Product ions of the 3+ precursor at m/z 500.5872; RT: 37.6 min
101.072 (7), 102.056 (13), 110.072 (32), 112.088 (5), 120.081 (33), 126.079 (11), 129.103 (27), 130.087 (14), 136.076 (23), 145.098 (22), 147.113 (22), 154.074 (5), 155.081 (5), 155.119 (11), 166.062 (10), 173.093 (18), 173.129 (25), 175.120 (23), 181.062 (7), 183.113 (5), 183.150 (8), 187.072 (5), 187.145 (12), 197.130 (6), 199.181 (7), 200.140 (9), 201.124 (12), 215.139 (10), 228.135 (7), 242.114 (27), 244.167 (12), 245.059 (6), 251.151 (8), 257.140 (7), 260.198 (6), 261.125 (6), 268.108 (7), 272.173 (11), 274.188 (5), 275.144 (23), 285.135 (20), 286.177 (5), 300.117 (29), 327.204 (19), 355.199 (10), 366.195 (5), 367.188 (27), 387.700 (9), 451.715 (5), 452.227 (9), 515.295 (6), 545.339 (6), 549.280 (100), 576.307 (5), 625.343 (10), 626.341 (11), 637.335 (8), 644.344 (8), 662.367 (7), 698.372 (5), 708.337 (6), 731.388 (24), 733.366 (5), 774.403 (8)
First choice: FHITVGHETVM(+15.99)GR, 90%
Bonds covered: 4 of 12
Protein: Selenocysteine-specific elongation factor (EEFSEC, P57772)
Protein positions: 335-347
Protein's organism: Homo sapiens
Fragment ions:
102.056	immonium E
110.072	immonium H
112.088	immonium R-NH3
120.081	immonium F
175.120	y1+
257.140	a2+
285.135	b2+
387.700	b7-H2O++
451.715	y8++
452.227	b8-H2O++
515.295	y5-CH4SO+
637.335	b6-H2O+
708.337	y6+
774.403	b7-H2O+

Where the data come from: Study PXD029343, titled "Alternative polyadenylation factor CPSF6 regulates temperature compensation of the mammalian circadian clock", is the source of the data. Species of origin: Homo sapiens. Conditions of this sample: strain: U-2 OS; material: cells. Proteolysis: trypsin. The mass spectrometer used was Q Exactive HF, with HCD as the fragmentation method.